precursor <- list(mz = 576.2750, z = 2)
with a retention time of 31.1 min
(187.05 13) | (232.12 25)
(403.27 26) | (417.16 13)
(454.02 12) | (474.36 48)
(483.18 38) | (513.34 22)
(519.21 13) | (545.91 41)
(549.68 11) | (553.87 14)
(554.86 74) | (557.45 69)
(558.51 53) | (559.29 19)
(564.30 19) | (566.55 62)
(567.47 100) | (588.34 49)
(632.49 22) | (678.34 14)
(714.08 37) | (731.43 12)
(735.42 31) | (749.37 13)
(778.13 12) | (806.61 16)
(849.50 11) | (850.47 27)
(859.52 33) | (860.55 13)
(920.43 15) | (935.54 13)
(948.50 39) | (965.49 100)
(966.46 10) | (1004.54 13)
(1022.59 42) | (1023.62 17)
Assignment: SVDDFNAK[Carbamyl]GR [very likely]
Elemental formula: C47H74N16O18; Calculated monoisotopic mass: 1150.5367 Da; Protein's organism: Butyrivibrio fibrisolvens; Observed mass: 1150.535 Da; Order taken from the database: S1-V2, G9-R10
Peak labels: 187.05 -> b2, 232.12 -> y2, 403.27 -> y3, 417.16 -> b4, 474.36 -> y4, 483.18 -> y8^2+, 564.30 -> b5, 567.47 -> precursor-18^2+, 588.34 -> y5, 678.34 -> b6, 731.43 -> b7-18, 735.42 -> y6, 749.37 -> b7, 850.47 -> y7, 920.43 -> b8, 965.49 -> y8, 966.46 -> y8 isotope

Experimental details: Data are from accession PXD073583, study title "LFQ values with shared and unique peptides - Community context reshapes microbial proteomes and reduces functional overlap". Protein cleavage by trypsin. Fragmentation technique: CID. Fragments were measured at unit resolution, so match them within 0.5 m/z.